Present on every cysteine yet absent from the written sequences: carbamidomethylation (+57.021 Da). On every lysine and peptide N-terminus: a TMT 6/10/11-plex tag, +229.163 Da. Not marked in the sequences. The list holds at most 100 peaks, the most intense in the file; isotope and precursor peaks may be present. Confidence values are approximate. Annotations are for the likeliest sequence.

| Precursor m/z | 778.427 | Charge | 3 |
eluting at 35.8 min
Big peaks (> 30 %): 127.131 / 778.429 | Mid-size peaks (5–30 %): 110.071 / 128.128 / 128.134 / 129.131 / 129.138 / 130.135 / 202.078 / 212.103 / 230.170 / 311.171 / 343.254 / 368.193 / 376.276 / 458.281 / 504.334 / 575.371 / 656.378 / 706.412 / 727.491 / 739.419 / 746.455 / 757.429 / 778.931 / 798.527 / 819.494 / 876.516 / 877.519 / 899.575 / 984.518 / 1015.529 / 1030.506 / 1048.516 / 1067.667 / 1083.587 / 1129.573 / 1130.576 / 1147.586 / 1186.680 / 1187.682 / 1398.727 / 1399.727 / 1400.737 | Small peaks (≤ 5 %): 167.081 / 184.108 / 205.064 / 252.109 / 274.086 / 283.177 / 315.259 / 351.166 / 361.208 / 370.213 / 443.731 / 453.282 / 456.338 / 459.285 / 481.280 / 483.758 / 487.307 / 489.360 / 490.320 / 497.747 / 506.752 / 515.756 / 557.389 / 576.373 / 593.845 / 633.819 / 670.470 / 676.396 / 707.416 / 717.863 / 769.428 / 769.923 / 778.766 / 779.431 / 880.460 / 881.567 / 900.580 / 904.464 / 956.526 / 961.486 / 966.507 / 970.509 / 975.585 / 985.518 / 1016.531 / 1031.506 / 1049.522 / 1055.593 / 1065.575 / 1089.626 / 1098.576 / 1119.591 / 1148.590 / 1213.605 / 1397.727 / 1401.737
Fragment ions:
y1 +K: 376.276
y2 +Q: 504.334
y3 +A: 575.371
y4 +M: 706.412
y5 +L: 819.494
y6 +G: 876.516
y7 +V: 975.585
y8 +N: 1089.626
y9 +P: 1186.680
y9++: 593.845
b1 +L: 343.254
b2 +D: 458.281
b4 +PT: 656.378
b5 +T: 757.429
b6 +M(ox): 904.464
b7 +G: 961.486
b8 +S: 1048.516
b9 +V: 1147.586
y2-NH3: 487.307
b5-H2O: 739.419
b8-CH4SO: 984.518
b8-H2O: 1030.506
b9-CH4SO: 1083.587
b9-H2O: 1129.573
a1: 315.259
a9: 1119.591
p+++: 778.429
internal PN-CO: 184.108
internal M(ox)G: 205.064
internal PN: 212.103
internal VPN: 311.171
internal PNVG: 368.193
internal PNVGL: 481.280
whole tag: 230.170
reporter: 127.131
reporter: 128.128
reporter: 128.134
reporter: 129.131
reporter: 129.138
reporter: 130.135
b2 isotope: 459.285
y3 isotope: 576.373
y4 isotope: 707.416
p+++ isotope: 778.766
y6 isotope: 877.519
b8-CH4SO isotope: 985.518
b8-H2O isotope: 1031.506
b8 isotope: 1049.522
b9-H2O isotope: 1130.576
b9 isotope: 1148.590
y9 isotope: 1187.682
Hits:
  LDPTTM(ox)GSVPNVGLMAQK (confidence 0.99)
Formula: C95[13C]8H175N23[15N]2O31S2
Monoisotopic mass: 2332.2536 Da
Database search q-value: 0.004

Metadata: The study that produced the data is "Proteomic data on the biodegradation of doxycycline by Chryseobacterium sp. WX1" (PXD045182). The sample originates from Chryseobacterium sp. P567. The sample: strain: WX1; material: cells; time: 24 h; medium: doxycycline degradation medium. Digestion enzyme: trypsin. Fragmentation by HCD; spectra measured on Orbitrap Exploris 480.